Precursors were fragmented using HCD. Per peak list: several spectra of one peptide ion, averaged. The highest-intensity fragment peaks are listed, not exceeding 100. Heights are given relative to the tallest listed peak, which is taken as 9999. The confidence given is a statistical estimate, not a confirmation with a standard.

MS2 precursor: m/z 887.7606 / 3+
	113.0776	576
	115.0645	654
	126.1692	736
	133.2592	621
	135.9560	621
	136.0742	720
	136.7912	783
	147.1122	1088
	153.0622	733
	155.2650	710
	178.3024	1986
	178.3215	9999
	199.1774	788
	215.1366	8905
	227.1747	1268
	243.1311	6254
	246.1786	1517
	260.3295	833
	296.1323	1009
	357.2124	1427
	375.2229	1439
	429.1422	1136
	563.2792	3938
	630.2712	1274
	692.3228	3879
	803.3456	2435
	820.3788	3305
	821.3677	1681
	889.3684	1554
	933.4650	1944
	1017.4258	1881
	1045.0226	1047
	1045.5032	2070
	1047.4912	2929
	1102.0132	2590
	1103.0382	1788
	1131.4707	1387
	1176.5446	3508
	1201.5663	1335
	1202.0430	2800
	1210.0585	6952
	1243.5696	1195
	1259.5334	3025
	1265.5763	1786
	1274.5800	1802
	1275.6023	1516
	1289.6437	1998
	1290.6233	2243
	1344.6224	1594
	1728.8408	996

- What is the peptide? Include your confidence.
  IESENSAERDQLLENLQEGMEVK 0.99

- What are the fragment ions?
  m/z 147.1122: y(1)
m/z 199.1774: internal LL-CO
m/z 215.1366: a(2)
m/z 227.1747: internal LL
m/z 243.1311: b(2)
m/z 246.1786: y(2)
m/z 357.2124: y(3)-H2O
m/z 375.2229: y(3)
m/z 563.2792: y(5)
m/z 630.2712: b(11)^2
m/z 692.3228: y(6)
m/z 803.3456: y(7)-NH3
m/z 820.3788: y(7)
m/z 933.4650: y(8)
m/z 1047.4912: y(9)
m/z 1102.0132: y(19)^2
m/z 1131.4707: b(10)
m/z 1176.5446: y(10)
m/z 1201.5663: y(21)-NH3^2
m/z 1210.0585: y(21)^2
m/z 1259.5334: b(11)
m/z 1265.5763: y(22)-H2O^2
m/z 1274.5800: y(22)^2
m/z 1289.6437: y(11)

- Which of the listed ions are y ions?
  y1, y2, y3, y5, y6, y7, y8, y9, y10, y11, y19, y21 and y22.

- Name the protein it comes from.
  Small ribosomal subunit protein bS1 (rpsA, P0AG67), residues 174 to 196.

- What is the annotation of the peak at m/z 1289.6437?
  The peak at m/z 1289.6437 comes from y(11), that is, the last 11 residues (LENLQEGMEVK), charge 1+.

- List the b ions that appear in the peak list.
  b2, b10 and b11.